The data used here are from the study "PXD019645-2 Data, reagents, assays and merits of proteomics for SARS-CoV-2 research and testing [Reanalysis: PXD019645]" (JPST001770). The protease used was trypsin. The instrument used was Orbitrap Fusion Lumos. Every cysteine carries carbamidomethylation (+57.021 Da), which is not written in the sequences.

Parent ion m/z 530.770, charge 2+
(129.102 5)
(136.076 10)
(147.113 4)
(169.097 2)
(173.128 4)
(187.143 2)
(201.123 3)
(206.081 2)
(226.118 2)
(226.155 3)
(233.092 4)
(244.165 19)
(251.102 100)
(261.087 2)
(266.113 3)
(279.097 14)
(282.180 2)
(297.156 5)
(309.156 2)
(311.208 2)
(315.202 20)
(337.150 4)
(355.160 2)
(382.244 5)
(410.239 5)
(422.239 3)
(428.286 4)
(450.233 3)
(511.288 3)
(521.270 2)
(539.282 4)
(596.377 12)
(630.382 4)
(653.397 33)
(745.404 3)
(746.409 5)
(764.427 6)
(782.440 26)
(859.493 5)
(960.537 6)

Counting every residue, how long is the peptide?
10 residues long.

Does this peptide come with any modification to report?
Nope.

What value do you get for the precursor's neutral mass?
In daltons, 1059.525, from (m/z − 1.00728) × 2.

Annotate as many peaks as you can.
y1-H2O (129.102); imm. Y (136.076); y1 (147.113); internal PA (169.097); internal GPA (226.118); y2-H2O (226.155); y2 (244.165); a2 (251.102); b2-H2O (261.087); b2 (279.097); internal PAI (282.180); y3 (315.202); internal EGPA (355.160); y4 (428.286); y6 (596.377); y7 (653.397); y8-H2O (764.427); y8 (782.440)

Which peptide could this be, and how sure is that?
1. DYEGPAIAPK: 99%

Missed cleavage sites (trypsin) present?
Missed sites: 0.

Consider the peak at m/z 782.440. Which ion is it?
mz=782.440; ion=y8; description=the last 8 residues (EGPAIAPK), charge 1+